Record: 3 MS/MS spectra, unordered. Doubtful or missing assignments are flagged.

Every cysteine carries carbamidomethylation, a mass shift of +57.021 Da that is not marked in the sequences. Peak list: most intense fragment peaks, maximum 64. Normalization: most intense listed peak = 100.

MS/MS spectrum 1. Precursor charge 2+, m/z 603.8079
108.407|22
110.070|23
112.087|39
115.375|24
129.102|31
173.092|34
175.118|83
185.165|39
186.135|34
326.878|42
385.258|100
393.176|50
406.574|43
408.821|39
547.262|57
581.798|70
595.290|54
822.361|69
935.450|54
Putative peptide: IQETQAELPR + a sodium ion in place of a proton (+21.982 Da) (site open)
How sure: 80%
Competing matches: none of these (prob. 20%)
Annotated peaks: 385.26 (y3+), 175.12 (y1+), 822.36 (b7+), 547.26 (y9++), 595.29 (p-NH3++), 935.45 (b8+), 393.18 (b3+), 112.09 (immonium R-NH3)

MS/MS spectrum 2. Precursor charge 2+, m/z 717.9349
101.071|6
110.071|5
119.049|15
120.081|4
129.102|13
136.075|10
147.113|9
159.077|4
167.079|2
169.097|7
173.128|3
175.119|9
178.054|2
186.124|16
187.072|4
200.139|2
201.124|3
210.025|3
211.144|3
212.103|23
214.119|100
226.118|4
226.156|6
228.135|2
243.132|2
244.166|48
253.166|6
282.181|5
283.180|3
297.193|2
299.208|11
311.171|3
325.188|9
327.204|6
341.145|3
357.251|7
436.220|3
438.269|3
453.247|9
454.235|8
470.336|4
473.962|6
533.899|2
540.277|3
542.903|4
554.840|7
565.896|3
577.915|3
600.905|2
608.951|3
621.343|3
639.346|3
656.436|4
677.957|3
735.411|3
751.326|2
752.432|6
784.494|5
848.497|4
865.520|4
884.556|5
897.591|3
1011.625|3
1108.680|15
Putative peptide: GGVLPNIQSVLLPK
How sure: 99%
Annotated peaks: 214.12 (b3+), 244.17 (y2+), 212.10 (int PN), 186.12 (a3+), 1108.68 (y10+), 129.10 (y1-H2O+), 299.21 (a4+), 147.11 (y1+), 325.19 (int LPN), 453.25 (int PNIQ), 554.84 (y10++), 357.25 (y3+), 101.07 (immonium Q), 327.20 (b4+), 226.16 (y2-H2O+), 784.49 (y7+), 470.34 (y4+), 656.44 (y6+), 1011.63 (y9+), 639.35 (int PNIQSV), 897.59 (y8+), 211.14 (int LP), 438.27 (int LPNI), 540.28 (int PNIQS), 200.14 (int NI-CO), 228.14 (int NI)

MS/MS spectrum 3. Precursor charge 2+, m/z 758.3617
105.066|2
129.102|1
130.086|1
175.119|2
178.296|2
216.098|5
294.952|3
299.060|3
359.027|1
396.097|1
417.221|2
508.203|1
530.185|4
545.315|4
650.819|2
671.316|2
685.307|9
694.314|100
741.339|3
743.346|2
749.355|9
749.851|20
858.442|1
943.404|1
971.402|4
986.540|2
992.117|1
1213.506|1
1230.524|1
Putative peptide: SQYEQLAEQNRK with a sodium ion in place of a proton (+21.982 Da); the site is not settled
How sure: 90%
Annotated peaks: 749.85 (p-NH3++), 685.31 (b11++), 216.10 (b2+), 971.40 (b8+), 545.32 (y4+), 650.82 (y10++), 1213.51 (b10+), 129.10 (y1-H2O+), 130.09 (y1-NH3+), 508.20 (b4+)

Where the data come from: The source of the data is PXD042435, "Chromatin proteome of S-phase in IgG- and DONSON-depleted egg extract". Sample source (organism): Xenopus laevis. Digested with trypsin. Spectra from Orbitrap Fusion Lumos.